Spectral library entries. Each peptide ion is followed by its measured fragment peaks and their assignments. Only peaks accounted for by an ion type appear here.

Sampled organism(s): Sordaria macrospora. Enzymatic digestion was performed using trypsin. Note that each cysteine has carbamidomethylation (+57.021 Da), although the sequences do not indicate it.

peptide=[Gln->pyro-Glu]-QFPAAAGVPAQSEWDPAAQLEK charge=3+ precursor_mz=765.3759
169.097 16 internal-PA
199.071 2 internal-SE-H2O
200.102 4 internal-AQ
217.082 2 internal-SE
231.112 3 a2
240.134 14 internal-PAA
258.144 3 y2-H2O
271.139 2 internal-AAQ
276.154 4 y2
297.155 29 internal-PAQ
299.169 2 internal-AAGV
302.113 4 internal-WD
311.172 6 internal-PAAA
356.160 33 b3
368.192 17 internal-PAAQ
384.187 4 internal-PAQS
389.238 8 y3
399.199 4 a4
427.197 48 b4
467.263 17 internal-PAAAGV
481.278 4 internal-PAAQL
498.235 40 b5
500.271 3 y4-NH3
513.229 9 internal-PAQSE
517.294 7 y4
569.271 22 b6
588.335 11 y5
610.320 5 internal-PAAQLE
626.293 31 b7
659.370 5 y6
697.364 2 a8
699.304 4 internal-PAQSEW
725.358 9 b8
756.424 100 y7
871.453 29 y8
1057.533 32 y9
1186.574 9 y10
1273.599 22 y11
1551.734 2 y14-H2O
1569.751 7 y14
Match confidence: almost certain

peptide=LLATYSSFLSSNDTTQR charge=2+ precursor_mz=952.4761
136.074 19 imm. Y
173.092 6 internal-AT
175.118 14 y1
199.180 26 a2
227.175 34 b2
298.213 10 b3
381.248 4 b4-H2O
399.264 6 b4
404.223 4 y3
505.270 25 y4
734.345 8 y6
821.384 23 y7
830.396 5 y15-H2O++
908.405 100 y8
1021.498 39 y9
1168.537 24 y10
1255.587 46 y11
1342.627 52 y12
1343.630 55 y12 isotope
1505.665 6 y13
Match confidence: almost certain

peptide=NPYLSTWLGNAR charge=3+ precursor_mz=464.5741
136.076 7 imm. Y
158.093 2 y1-NH3
159.092 40 imm. W
172.072 2 internal-GN
175.119 8 y1
212.103 4 b2
229.129 3 y2-NH3
233.129 3 internal-PY-CO
246.156 4 y2
261.124 7 internal-PY
265.656 1 y5++
343.171 2 y3-NH3
350.184 2 y6-NH3++
357.156 4 b3-H2O
358.140 4 b3-NH3
360.198 7 y3
374.208 4 internal-PYL
375.165 11 b3
400.195 6 y4-NH3
417.220 100 y4
460.255 1 a4
470.240 1 b4-H2O
471.224 5 b4-NH3
488.250 9 b4
513.283 2 y5-NH3
530.304 45 y5
557.272 6 b5-H2O
575.279 1 b5
658.320 7 b6-H2O
716.383 5 y6
800.407 4 y7-NH3
844.400 2 b7-H2O
Match confidence: almost certain

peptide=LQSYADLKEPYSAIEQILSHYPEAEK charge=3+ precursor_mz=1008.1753
223.107 5 internal-SY-CO
225.123 14 b2-NH3
242.150 48 b2
251.102 8 internal-SY
258.145 8 y2-H2O
276.155 8 y2
298.140 5 internal-PEA
311.170 10 b3-H2O
329.181 20 b3
347.192 19 y3
427.181 8 internal-PEAE
437.164 7 internal-SYAD
474.235 6 b4-H2O
573.288 100 y5
660.298 5 b6-H2O
678.318 11 b6
736.350 41 y6
791.385 11 b7
873.411 33 y7
902.465 6 b8-NH3
960.444 67 y8
1030.511 12 b9-H2O
1048.535 20 b9
1073.528 79 y9
1116.548 9 y19++
1135.570 6 b20-NH3++
1173.094 7 y20++
1186.617 31 y10
1314.686 12 y11
1443.714 33 y12
1466.699 5 b13
1556.796 7 y13
1579.788 16 b14
1708.813 6 b15
1709.803 9 b15 isotope
1974.971 62 y17
2085.999 11 y18-H2O
2104.006 6 y18
2450.176 13 b21
2531.221 18 y22
Match confidence: almost certain